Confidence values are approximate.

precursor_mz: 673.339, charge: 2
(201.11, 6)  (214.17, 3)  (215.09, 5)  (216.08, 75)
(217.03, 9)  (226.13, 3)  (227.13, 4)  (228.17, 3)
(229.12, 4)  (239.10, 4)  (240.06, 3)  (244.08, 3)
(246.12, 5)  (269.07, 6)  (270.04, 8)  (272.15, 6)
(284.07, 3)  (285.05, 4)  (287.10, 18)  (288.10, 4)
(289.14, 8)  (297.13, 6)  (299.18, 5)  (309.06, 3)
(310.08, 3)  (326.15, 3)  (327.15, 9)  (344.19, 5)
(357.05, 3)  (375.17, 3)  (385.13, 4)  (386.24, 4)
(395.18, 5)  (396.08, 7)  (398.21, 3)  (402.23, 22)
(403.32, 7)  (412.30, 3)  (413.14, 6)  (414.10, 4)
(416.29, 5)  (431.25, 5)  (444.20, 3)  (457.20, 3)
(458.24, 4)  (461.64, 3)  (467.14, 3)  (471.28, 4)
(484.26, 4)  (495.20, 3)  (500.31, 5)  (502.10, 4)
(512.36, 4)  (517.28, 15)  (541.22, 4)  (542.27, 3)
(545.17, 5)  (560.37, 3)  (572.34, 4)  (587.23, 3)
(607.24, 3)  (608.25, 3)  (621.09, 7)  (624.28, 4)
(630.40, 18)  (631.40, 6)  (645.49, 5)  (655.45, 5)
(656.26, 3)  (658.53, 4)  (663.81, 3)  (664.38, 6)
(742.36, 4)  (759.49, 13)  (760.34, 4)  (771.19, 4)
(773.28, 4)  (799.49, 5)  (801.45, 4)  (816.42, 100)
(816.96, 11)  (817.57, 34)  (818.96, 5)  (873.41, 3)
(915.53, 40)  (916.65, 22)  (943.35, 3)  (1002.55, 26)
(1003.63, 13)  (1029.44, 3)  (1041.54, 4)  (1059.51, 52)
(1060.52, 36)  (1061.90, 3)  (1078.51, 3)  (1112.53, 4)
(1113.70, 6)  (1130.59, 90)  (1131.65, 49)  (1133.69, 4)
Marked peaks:
| m/z | ion |
|---|---|
| 289.14 | y2 +NR |
| 402.23 | y3 +I |
| 517.28 | y4 +D |
| 630.40 | y5 +I |
| 759.49 | y6 +E |
| 816.42 | y7 +G |
| 915.53 | y8 +V |
| 1002.55 | y9 +S |
| 1059.51 | y10 +G |
| 1130.59 | y11 +A |
| 216.08 | b2 +SQ |
| 287.10 | b3 +A |
| 344.19 | b4 +G |
| 431.25 | b5 +S |
| 587.23 | b7 +VG |
| 272.15 | y2-NH3 |
| 742.36 | y6-NH3 |
| 1041.54 | y10-H2O |
| 1112.53 | y11-H2O |
| 269.07 | b3-H2O |
| 270.04 | b3-NH3 |
| 326.15 | b4-H2O |
| 327.15 | b4-NH3 |
| 413.14 | b5-H2O |
| 403.32 | y3 13C |
| 631.40 | y5 13C |
| 760.34 | y6 13C |
| 916.65 | y8 13C |
| 1003.63 | y9 13C |
| 1060.52 | y10 13C |
| 1131.65 | y11 13C |
What it could be:
- SQAGSVGEIDINR 0.99
Mods: none; Molecular formula: C54H92N18O22; Theoretical neutral mass: 1344.6634 Da; Bond coverage: 10 of 12; Precursor neutral mass: 1344.663 Da; Termini: one end was not made by the enzyme

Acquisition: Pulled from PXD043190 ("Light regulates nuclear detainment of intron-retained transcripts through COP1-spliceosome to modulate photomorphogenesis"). The sample material stems from Arabidopsis thaliana. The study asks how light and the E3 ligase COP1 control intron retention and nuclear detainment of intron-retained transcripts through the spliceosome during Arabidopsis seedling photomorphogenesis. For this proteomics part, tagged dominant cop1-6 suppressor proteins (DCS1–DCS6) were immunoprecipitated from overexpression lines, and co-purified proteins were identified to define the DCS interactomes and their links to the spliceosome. Recorded for this sample: genotype: DCS6 overexpression (YFP tag); treatment: immunoprecipitation bait DCS6 (YFP tag). Proteolytic enzyme: trypsin. Mass spectrometer: Orbitrap Fusion. Fragmentation method: HCD. The fragment scans are low resolution (about ±0.5 m/z).